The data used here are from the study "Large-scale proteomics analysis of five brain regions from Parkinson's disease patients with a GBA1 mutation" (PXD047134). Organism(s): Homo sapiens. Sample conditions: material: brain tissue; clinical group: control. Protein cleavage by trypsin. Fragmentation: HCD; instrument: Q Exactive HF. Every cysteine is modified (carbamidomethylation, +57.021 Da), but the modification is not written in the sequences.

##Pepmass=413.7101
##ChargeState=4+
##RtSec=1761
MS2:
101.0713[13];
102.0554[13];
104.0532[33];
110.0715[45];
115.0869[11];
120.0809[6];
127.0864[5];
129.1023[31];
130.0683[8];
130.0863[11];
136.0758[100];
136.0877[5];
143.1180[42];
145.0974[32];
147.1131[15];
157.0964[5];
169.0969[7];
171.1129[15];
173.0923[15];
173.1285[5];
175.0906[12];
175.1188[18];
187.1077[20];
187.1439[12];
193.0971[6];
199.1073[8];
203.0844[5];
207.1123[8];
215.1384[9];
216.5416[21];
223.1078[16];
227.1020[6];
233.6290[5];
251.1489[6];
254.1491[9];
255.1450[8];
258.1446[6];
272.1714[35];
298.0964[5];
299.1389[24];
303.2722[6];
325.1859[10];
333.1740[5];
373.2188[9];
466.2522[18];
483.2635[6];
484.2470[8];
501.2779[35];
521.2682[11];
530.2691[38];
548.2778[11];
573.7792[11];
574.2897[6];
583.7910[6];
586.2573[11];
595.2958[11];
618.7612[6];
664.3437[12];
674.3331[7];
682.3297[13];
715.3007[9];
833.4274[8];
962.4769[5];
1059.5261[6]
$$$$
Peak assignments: 147.1131 (y1); 333.1740 (y3); 833.4274 (y7); 962.4769 (y8); 1059.5261 (y9); 530.2691 (y9++); 573.7792 (y10++); 171.1129 (b2); 129.1023 (y1-H2O); 130.0863 (y1-NH3); 258.1446 (y2-H2O); 130.0683 (y2-NH3++); 521.2682 (y9-H2O++); 682.3297 (y12-NH3++); 254.1491 (b3-H2O); 325.1859 (b4-H2O); 143.1180 (a2); 102.0554 (Imm-E); 136.0758 (Imm-Y)
Possible identities:
1) AVTAYSPEDEKKGEK	near certain
Modified residues: none
Share of listed intensity explained: 39%
Bond coverage: 7 of 14
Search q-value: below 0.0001
Species: Homo sapiens
Observed mass: 1650.811 Da
Residues whose order the peaks leave open: A1-V2, T3-Y5, D9-K12, G13-E14